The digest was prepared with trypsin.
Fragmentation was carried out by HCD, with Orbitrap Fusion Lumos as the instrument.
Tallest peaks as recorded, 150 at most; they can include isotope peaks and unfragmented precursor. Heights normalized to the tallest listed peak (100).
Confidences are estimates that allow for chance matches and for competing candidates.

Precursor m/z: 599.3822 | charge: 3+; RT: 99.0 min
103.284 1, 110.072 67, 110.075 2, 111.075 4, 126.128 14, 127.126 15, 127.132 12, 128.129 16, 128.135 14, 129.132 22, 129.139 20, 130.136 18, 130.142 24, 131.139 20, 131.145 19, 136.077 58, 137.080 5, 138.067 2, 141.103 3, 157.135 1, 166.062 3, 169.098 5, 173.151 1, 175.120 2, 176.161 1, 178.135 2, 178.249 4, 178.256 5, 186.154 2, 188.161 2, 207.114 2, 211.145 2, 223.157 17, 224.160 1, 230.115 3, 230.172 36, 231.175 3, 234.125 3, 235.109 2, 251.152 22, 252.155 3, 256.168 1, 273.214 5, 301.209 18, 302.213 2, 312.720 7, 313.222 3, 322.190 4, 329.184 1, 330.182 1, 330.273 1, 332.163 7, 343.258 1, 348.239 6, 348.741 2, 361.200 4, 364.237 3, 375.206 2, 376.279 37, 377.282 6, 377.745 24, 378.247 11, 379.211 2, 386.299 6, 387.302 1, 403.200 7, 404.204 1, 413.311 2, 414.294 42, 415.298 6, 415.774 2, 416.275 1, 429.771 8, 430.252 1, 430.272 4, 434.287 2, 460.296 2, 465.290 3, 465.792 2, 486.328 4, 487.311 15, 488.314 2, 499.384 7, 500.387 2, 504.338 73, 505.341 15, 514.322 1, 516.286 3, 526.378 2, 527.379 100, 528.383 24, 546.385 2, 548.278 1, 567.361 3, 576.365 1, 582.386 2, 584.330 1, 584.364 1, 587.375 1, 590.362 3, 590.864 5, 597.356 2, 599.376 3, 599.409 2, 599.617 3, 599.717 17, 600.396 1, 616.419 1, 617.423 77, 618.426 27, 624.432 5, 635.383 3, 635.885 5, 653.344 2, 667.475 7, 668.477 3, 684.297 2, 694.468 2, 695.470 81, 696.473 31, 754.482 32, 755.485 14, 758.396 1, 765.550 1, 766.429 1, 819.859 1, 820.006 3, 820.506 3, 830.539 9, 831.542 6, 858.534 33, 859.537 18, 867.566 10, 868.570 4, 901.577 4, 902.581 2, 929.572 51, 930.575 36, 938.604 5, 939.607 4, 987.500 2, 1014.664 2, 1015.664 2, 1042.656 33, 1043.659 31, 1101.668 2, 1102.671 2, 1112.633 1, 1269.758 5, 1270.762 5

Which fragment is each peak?
110.072: Imm-H; 111.075: Imm-H isotope; 126.128: reporter ion; 127.126: reporter ion; 127.132: reporter ion; 128.129: reporter ion; 128.135: reporter ion; 129.132: reporter ion; 129.139: reporter ion; 130.136: reporter ion; 130.142: reporter ion; 131.139: reporter ion; 131.145: reporter ion; 136.077: Imm-Y; 137.080: Imm-Y isotope; 141.103: int. PA-CO; 169.098: int. PA; 207.114: int. AY-CO; 211.145: int. LP; 223.157: int. LH-CO; 224.160: int. LH-CO isotope; 230.172: cleaved tag; 231.175: cleaved tag isotope; 235.109: int. AY; 251.152: int. LH; 252.155: int. LH isotope; 273.214: a1; 301.209: b1; 302.213: b1 isotope; 322.190: int. ALH; 332.163: int. PAY; 364.237: int. LHL; 376.279: y1; 377.282: y1 isotope; 377.745: y4²⁺; 378.247: y4²⁺ isotope; 379.211: int. HLQ; 386.299: a2; 387.302: a2 isotope; 403.200: int. PAYA; 404.204: int. PAYA isotope; 414.294: b2; 415.298: b2 isotope; 434.287: y5²⁺; 486.328: y2-H2O; 487.311: y2-NH3; 488.314: y2-NH3 isotope; 499.384: a3; 500.387: a3 isotope; 504.338: y2; 505.341: y2 isotope; 516.286: int. PAYAL; 527.379: b3; 528.383: b3 isotope; 590.362: b9²⁺; 590.864: b9²⁺ isotope; 599.409: y3-H2O; 617.423: y3; 618.426: y3 isotope; 624.432: b4; 635.383: y9²⁺; 653.344: int. PAYALH; 667.475: a5; 668.477: a5 isotope; 695.470: b5; 696.473: b5 isotope; 754.482: y4; 755.485: y4 isotope; 830.539: a6; 831.542: a6 isotope; 858.534: b6; 859.537: b6 isotope; 867.566: y5; 868.570: y5 isotope; 901.577: a7; 902.581: a7 isotope; 929.572: b7; 930.575: b7 isotope; 938.604: y6; 939.607: y6 isotope; 1014.664: a8; 1015.664: a8 isotope; 1042.656: b8; 1043.659: b8 isotope; 1101.668: y7; 1102.671: y7 isotope; 1269.758: y9; 1270.762: y9 isotope

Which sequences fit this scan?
{"(tmt)-ALLPAYALHLQK(tmt)": "99%"}

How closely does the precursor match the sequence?
Error in ppm: +6.8 (calculated m/z 599.3781).

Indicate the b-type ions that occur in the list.
b1, b2, b3, b4, b5, b6, b7, b8 and b9.